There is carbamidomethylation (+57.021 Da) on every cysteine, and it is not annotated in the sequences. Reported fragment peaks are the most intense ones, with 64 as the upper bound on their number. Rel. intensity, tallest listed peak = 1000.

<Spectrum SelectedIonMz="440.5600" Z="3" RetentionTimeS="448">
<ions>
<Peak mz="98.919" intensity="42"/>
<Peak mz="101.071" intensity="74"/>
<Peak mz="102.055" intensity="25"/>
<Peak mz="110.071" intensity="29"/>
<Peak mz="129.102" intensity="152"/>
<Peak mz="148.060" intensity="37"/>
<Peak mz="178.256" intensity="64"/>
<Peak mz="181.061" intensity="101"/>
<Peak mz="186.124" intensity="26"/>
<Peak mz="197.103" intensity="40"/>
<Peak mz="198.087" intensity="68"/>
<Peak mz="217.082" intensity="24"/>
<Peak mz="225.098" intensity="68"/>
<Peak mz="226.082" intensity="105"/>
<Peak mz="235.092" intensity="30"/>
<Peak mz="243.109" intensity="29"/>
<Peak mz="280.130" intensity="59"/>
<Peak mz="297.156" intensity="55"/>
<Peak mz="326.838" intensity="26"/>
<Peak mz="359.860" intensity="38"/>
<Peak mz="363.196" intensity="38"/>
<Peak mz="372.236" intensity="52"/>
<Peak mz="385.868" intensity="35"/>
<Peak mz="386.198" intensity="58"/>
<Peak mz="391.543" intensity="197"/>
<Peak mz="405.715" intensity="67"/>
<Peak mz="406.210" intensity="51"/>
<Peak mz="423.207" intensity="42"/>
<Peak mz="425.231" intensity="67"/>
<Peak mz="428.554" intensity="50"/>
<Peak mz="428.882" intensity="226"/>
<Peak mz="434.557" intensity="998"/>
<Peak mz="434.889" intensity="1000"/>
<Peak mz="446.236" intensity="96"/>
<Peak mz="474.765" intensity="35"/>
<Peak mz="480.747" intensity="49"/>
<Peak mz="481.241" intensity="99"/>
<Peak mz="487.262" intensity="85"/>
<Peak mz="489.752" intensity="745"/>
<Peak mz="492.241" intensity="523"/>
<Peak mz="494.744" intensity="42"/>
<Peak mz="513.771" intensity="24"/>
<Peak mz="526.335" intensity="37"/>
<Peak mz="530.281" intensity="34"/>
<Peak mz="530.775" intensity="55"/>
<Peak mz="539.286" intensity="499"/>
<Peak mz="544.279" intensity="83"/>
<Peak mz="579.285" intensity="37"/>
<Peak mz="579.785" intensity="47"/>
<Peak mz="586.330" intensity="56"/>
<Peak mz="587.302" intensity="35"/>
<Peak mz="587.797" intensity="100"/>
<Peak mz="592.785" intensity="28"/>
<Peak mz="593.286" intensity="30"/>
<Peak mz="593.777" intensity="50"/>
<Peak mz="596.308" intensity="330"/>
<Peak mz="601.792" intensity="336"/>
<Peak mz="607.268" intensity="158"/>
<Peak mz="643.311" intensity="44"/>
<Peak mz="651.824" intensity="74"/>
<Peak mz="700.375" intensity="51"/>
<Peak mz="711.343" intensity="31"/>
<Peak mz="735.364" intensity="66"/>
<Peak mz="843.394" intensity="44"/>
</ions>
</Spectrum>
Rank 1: QNVSRKDTRSE (0.99)
Formula: C51H90N20O21 | Calculated monoisotopic mass: 1318.6589 Da | Precursor error: -0.6 ppm | Share of listed intensity explained: 70% | Bond coverage: 9 of 10 | Neutral mass: 1318.658 Da
Annotated peaks:
101.071: a_1
102.055: imm(E)
148.060: y_1
217.082: y_2-H2O
225.098: b_2-H2O
226.082: b_2-NH3
235.092: y_2
243.109: b_2
326.838: y_8 3+
359.860: y_9 3+
372.236: internal-SRK
405.715: b_7-H2O 2+
406.210: b_7-NH3 2+
434.557: precursor-H2O 3+
434.889: precursor-NH3 3+
446.236: y_7 2+
480.747: y_8-H2O 2+
481.241: y_8-NH3 2+
487.262: internal-SRKD
489.752: y_8 2+
492.241: y_4
530.281: y_9-H2O 2+
530.775: y_9-NH3 2+
539.286: y_9 2+
587.302: y_10-H2O 2+
587.797: y_10-NH3 2+
596.308: y_10 2+
607.268: y_5
735.364: y_6

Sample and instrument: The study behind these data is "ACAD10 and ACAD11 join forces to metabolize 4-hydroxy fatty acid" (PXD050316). The specimen is from Homo sapiens. HA/SBP-tagged ACAD10 affinity-purified from HepG2 lysate with anti-HA or streptavidin beads; S-Trap digestion with trypsin/LysC; nano-LC reversed-phase C18 gradient; Orbitrap Fusion Lumos DDA with HCD, Orbitrap MS1/MS2; Proteome Discoverer Sequest search. Note that the data were acquired on Orbitrap Fusion Lumos with HCD fragmentation.